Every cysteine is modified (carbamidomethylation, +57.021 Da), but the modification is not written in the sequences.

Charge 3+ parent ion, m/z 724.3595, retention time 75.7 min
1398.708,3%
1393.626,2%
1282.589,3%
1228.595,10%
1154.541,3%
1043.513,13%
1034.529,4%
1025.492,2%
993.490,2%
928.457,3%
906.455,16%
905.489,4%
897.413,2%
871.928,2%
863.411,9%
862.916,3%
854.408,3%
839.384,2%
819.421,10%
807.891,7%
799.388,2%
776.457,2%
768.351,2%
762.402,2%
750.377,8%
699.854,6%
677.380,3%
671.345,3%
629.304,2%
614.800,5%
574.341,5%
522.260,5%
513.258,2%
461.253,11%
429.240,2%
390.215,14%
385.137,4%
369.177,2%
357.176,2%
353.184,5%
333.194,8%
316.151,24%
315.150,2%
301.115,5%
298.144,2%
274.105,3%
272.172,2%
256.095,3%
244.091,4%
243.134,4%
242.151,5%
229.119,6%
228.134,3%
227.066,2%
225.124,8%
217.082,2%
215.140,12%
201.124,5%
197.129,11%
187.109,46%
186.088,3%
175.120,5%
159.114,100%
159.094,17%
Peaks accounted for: 333.194: y2 +WK; 390.215: y3 +G; 461.253: y4 +A; 574.341: y5 +L; 762.402: y7 +GM; 819.421: y8 +G; 906.455: y9 +S; 1043.513: y10 +H; 522.260: y10^2; 1228.595: y12 +GQ; 614.800: y12^2; 671.345: y13^2 +L; 1398.708: y14 +G; 699.854: y14^2; 750.377: y15^2 +T; 807.891: y16^2 +D; 871.928: y17^2 +Q; 928.457: y18^2 +L; 187.109: b2 +SV; 316.151: b3 +E; 429.240: b4 +L; 513.258: y10-18^2; 1154.541: y11-17; 862.916: y17-18^2; 863.411: y17-17^2; 298.144: b3-18; 159.114: a2; 201.124: VE-28 internal; 215.140: EL-28 internal; 217.082: DT internal; 225.124: EL-18 internal; 228.134: GLG internal; 229.119: VE internal; 242.151: LQ internal; 243.134: EL internal; 256.095: DTG-18 internal; 274.105: DTG internal; 357.176: LQD internal; 159.094: imm(W)
Candidates, best first:
* SVELQDTGLGQHSGGMLAGWK (confidence 0.99)
Formula: C93H147N27O31S
Error: +4.1 ppm
Explained intensity: 83%
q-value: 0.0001
Protein's organism: Kuenenia stuttgartiensis
Probably co-isolated: ANDLEEVQVQFR [z=2] - 175.120: y1; 186.088: b2; 301.115: b3; 677.380: y5; 905.489: y7; 1034.529: y8

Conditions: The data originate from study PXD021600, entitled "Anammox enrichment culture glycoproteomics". Organisms in this study: Candidatus Kuenenia stuttgartensis and Candidatus Brocadia sapporoensis. Recorded for this sample: material: enrichment culture biomass. The digesting enzyme was trypsin. Setup: Q Exactive, HCD.